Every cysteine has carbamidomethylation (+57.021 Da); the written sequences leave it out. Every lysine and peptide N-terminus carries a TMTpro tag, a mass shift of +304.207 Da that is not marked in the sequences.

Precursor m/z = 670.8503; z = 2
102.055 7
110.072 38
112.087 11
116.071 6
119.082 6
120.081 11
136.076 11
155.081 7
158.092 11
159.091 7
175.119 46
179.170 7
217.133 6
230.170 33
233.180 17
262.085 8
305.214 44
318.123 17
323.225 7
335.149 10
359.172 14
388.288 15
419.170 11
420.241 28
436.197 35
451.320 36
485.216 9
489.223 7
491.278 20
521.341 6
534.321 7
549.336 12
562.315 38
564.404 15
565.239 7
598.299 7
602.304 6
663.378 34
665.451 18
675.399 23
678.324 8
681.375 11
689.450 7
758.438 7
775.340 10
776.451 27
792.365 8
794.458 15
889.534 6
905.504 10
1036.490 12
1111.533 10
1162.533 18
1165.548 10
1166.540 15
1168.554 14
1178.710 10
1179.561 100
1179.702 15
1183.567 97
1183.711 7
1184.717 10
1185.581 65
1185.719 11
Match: PFNLETCR
Confidence: very high, 99%
PTMs: only the fixed ones | Formula: C52[13C]7H94N14[15N]2O17S | Calculated monoisotopic mass: 1339.6879 Da | Share of listed intensity explained: 26% | Bonds covered: 6 of 7 | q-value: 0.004 | Protein match: Sorcin (SRI, P30626) | Measured neutral mass: 1339.686 Da | Order taken from the database: P1-F2
Labelled peaks: imm(E) at 102.055; imm(R-NH3) at 112.087; imm(F) at 120.081; y_1-NH3 at 158.092; y_1 at 175.119; tag ion at 305.214; y_2-NH3 at 318.123; y_2 at 335.149; y_3-NH3 at 419.170; y_3 at 436.197; a_2 at 521.341; b_2 at 549.336; y_4 at 565.239; b_3 at 663.378; y_5 at 678.324; y_6-NH3 at 775.340; y_6 at 792.365; b_5 at 905.504

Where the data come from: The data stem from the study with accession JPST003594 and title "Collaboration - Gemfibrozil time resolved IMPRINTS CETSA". The sample material stems from Homo sapiens. Conditions of this sample: strain: PC3; fraction: 12. Digestion protease: trypsin. Spectra were recorded on Q Exactive using HCD fragmentation.